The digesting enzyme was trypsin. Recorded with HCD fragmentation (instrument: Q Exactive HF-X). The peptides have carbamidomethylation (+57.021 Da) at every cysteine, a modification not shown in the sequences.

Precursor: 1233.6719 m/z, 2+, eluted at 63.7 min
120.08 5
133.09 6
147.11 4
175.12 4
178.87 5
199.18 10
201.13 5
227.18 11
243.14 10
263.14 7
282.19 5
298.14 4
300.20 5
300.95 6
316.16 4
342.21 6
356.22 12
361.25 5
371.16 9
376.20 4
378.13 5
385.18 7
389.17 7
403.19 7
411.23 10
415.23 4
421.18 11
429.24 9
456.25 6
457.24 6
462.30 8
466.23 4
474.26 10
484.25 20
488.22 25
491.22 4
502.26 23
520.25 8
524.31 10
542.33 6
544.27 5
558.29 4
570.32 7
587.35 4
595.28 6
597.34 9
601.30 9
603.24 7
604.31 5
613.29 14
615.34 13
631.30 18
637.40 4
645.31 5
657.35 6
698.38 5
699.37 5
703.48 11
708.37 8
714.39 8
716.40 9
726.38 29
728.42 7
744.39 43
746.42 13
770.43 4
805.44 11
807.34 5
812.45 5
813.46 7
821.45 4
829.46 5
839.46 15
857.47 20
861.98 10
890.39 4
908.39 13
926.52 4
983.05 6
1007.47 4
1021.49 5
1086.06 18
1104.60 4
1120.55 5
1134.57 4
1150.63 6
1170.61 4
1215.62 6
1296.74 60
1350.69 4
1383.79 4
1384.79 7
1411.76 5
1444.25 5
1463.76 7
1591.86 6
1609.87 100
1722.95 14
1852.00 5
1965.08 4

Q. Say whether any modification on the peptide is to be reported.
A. No modification to report.

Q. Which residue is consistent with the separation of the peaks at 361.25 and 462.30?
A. A gap of 101.05 fits threonine (T), residue mass 101.05.

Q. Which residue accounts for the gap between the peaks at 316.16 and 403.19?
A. Gap 87.03: serine (S), residue mass 87.03.

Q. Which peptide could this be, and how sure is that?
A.
* LSDSVLELPTDPSFFDKLTTIK - 0.99

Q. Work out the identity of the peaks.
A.
147.11 → y1
361.25 → y3
462.30 → y4
703.48 → y6
1296.74 → y11
1411.76 → y12
1609.87 → y14
805.44 → y14++
1722.95 → y15
861.98 → y15++
1852.00 → y16
1965.08 → y17
983.05 → y17++
201.13 → b2
316.16 → b3
403.19 → b4
502.26 → b5
615.34 → b6
744.39 → b7
857.47 → b8
1170.61 → b11
1591.86 → y14-H2O
298.14 → b3-H2O
385.18 → b4-H2O
484.25 → b5-H2O
597.34 → b6-H2O
726.38 → b7-H2O
839.46 → b8-H2O
474.26 → a5
587.35 → a6
243.14 → internal-LE
282.19 → internal-SVL-H2O
300.20 → internal-SVL
342.21 → internal-VLE
356.22 → internal-LEL
389.17 → internal-SDSV
415.23 → internal-DSVL
429.24 → internal-SVLE
120.08 → immonium F

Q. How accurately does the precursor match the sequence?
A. That is an error of +14.2 ppm, since the calculated m/z is 1233.6543.

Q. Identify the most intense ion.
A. mz=1609.87; ion=y14; description=the last 14 residues (PTDPSFFDKLTTIK), charge 1+